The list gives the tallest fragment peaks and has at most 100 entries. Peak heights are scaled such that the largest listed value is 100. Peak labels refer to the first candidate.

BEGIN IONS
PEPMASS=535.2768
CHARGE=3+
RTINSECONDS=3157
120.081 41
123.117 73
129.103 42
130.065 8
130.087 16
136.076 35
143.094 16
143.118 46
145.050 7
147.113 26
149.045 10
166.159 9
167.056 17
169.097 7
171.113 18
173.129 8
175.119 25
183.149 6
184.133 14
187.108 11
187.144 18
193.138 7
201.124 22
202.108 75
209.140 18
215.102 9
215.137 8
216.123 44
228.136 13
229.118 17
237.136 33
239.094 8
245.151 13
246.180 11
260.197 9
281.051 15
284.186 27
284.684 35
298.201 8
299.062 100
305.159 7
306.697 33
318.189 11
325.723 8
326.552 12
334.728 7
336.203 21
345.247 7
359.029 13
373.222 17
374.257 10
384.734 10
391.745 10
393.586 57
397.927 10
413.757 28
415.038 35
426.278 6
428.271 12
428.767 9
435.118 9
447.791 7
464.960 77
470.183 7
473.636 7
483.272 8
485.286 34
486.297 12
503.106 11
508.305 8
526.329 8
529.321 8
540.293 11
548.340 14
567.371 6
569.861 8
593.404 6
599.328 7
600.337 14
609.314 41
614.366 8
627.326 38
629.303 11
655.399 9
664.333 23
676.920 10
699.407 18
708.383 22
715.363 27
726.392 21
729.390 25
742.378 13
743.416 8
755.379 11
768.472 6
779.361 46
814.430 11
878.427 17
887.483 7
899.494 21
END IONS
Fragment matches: {"y(1)": 147.113, "y(2)": 246.180, "y(3)": 345.247, "y(3)^2": 173.129, "y(6)": 664.333, "y(7)": 779.361, "y(8)": 878.427, "b(2)": 237.136, "b(3)": 336.203, "b(4)": 483.272, "b(5)": 540.293, "b(6)": 627.326, "b(7)": 726.392, "y(1)-H2O": 129.103, "y(1)-NH3": 130.087, "y(6)-CH4SO": 600.337, "y(7)-CH4SO": 715.363, "y(8)-CH4SO": 814.430, "b(3)-H2O": 318.189, "b(6)-H2O": 609.314, "b(6)-H2O^2": 305.159, "b(7)-H2O": 708.383, "a(2)": 209.140, "a(6)": 599.328, "int(DGM[Oxidation]D)": 435.118, "immonium F": 120.081}
Candidates, best first:
- HVVFGSVVDGM[Oxidation]DVVK (0.99)
Error: +0.6 ppm; Taxon: Ectocarpus siliculosus; Order not fixed by the main ion series: H1-V2, G10-D12

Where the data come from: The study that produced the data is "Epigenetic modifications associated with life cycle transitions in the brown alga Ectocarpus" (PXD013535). The sample originates from Ectocarpus siliculosus. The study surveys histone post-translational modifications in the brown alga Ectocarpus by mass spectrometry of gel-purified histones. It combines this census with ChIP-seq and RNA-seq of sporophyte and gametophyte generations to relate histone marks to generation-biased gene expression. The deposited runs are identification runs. Sample conditions: strain: Ec32; material: histones from isolated nuclei; extract: acid-extracted histones, SDS-PAGE gel band, protease digest. Digestion of the proteins employed trypsin. For these measurements the instrument was Q Exactive HF-X and fragmentation was done by HCD.